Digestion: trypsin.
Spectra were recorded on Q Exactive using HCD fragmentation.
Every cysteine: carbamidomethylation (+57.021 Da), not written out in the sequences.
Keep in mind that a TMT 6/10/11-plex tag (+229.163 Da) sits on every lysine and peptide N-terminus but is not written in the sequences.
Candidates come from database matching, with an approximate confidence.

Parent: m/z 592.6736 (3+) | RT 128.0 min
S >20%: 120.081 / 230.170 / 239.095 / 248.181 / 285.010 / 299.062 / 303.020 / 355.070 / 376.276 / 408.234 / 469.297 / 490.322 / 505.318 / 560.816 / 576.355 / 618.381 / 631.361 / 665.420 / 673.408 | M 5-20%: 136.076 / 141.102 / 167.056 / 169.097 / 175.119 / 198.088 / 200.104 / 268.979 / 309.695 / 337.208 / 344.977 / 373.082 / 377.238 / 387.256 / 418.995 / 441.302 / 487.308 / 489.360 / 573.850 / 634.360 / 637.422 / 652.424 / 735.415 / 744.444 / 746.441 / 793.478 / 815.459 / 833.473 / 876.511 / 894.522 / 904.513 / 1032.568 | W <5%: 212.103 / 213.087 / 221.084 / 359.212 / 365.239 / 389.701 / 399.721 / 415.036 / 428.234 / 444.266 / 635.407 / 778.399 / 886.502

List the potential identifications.
FLQQSAQAPAEK
Match confidence: 0.99

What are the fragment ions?
imm. F = 120.081, cleaved tag = 230.170, y4^2 = 337.208, y1 = 376.276, b1 = 377.238, y2-H2O = 487.308, b2 = 490.322, y2 = 505.318, y3 = 576.355, b3 = 618.381, y4 = 673.408, y5 = 744.444, b4 = 746.441, b5-H2O = 815.459, b5 = 833.473, a6 = 876.511, b6-H2O = 886.502, b6 = 904.513, b7 = 1032.568

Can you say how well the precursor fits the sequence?
Taking 592.6734 as the calculated m/z, the error equals +0.4 ppm.

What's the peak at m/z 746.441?
Ion b4 is the peak at m/z 746.441: the first 4 residues (FLQQ), charge 1+.

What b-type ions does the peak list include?
b1, b2, b3, b4, b5, b6 and b7.